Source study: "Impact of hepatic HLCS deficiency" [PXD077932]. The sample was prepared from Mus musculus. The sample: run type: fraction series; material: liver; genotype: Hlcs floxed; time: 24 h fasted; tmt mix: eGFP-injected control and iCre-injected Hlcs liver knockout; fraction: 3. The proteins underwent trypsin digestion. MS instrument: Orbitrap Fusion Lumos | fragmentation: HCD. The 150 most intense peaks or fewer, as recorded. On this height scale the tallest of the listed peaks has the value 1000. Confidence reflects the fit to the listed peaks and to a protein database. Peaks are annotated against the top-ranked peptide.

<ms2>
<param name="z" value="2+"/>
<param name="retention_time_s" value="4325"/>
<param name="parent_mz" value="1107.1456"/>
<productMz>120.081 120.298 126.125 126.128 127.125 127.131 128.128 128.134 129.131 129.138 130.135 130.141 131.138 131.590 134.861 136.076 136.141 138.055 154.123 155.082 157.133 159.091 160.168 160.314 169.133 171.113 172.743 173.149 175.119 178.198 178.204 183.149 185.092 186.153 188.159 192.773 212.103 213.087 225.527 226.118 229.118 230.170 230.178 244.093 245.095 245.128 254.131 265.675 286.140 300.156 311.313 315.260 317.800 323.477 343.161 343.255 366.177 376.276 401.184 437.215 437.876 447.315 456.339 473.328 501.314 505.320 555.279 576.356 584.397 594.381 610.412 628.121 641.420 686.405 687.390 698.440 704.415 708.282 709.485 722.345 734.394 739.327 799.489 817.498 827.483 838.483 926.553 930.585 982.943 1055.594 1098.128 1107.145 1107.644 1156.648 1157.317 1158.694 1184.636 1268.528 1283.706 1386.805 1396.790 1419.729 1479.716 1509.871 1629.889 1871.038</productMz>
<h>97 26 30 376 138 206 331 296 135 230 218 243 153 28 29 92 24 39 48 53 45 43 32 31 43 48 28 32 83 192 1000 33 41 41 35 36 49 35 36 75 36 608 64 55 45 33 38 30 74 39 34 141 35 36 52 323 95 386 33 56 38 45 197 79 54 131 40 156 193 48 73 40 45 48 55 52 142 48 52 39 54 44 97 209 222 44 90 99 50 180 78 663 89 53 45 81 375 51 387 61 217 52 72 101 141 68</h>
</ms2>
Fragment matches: 376.276 is y1; 505.320 is y2; 576.356 is y3; 704.415 is y4; 817.498 is y5; 930.585 is y6; 1158.694 is y8; 1386.805 is y10; 1629.889 is y13; 1871.038 is y15; 343.255 is b1; 456.339 is b2; 584.397 is b3; 641.420 is b4; 698.440 is b5; 827.483 is b6; 926.553 is b7; 1055.594 is b8; 1184.636 is b9; 1283.706 is b10; 1396.790 is b11; 1509.871 is b12; 686.405 is y4-H2O; 687.390 is y4-NH3; 799.489 is y5-H2O; 315.260 is a1; 1156.648 is a9; 1107.145 is precursor(2+); 229.118 is int(EV); 244.093 is int(GGE); 286.140 is int(GEV); 343.161 is int(GGEV); 230.170 is cleaved tag; 126.125 is reporter ion; 126.128 is reporter ion; 127.125 is reporter ion; 127.131 is reporter ion; 128.128 is reporter ion; 128.134 is reporter ion; 129.131 is reporter ion; 129.138 is reporter ion; 130.135 is reporter ion; 130.141 is reporter ion; 131.138 is reporter ion; 1107.644 is precursor(2+) isotope
Call: [+229.1629]-LLQGGEVEEVILQAEK[+229.1629] (confident, 99%)
Molecular formula: C93[13C]8H171N21[15N]2O31
Mass error: +2.1 ppm
Matched intensity: 67%
Protein: NADH dehydrogenase [ubiquinone] 1 alpha subcomplex subunit 5 (Ndufa5, Q9CPP6)
Location: 71-86
Organism: Mus musculus
Measured neutral mass: 2212.277 Da
Peptide ends: one end was not made by the enzyme
Order not fixed by the main ion series: none